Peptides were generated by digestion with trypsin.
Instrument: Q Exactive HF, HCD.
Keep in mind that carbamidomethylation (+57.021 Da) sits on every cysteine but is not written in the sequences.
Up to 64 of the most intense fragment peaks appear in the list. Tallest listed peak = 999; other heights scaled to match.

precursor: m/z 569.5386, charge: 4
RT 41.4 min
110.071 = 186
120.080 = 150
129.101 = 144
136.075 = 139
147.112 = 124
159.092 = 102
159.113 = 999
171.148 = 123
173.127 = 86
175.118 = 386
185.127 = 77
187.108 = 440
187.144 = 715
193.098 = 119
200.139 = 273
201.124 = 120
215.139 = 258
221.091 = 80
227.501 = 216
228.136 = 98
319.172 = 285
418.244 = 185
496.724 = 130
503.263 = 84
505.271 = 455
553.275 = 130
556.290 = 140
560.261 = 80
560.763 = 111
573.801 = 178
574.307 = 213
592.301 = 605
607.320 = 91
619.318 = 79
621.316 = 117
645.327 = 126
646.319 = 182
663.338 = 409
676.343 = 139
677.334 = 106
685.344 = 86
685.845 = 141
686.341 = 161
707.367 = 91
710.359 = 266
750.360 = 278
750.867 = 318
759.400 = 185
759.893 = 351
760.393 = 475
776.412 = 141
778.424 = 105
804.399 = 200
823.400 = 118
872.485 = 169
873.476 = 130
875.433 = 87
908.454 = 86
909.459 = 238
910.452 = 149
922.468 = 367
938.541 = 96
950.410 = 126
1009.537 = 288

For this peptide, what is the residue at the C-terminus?
Arginine, i.e. R.

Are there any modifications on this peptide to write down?
Nope.

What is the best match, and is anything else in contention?
KQADLEKDELAEELASSVSGR
Certainty: 0.99

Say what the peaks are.
y6+ 592.30; y5+ 505.27; y7+ 663.34; y1+ 175.12; b13++ M+1 750.87; y3+ 319.17; b13++ 750.36; y8-NH3+ 759.40; y4+ 418.24; y7-NH3+ 646.32; b12++ M+1 686.34; b2-H2O++ 120.08; b8-H2O+ 910.45; y8+ 776.41; b12++ 685.85; y11++ 553.28; y7-H2O+ 645.33; b11++ 621.32; b12-NH3++ 677.33; y17-NH3++ 908.45; b6+ 685.34

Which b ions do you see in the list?
b6, b11, b12 and b13.

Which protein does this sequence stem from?
Myosin-11 (MYH11, A0A3Q1LWN6), residues 1711 to 1731.

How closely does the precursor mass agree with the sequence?
Error in ppm: -3.8 (calculated m/z 569.5408).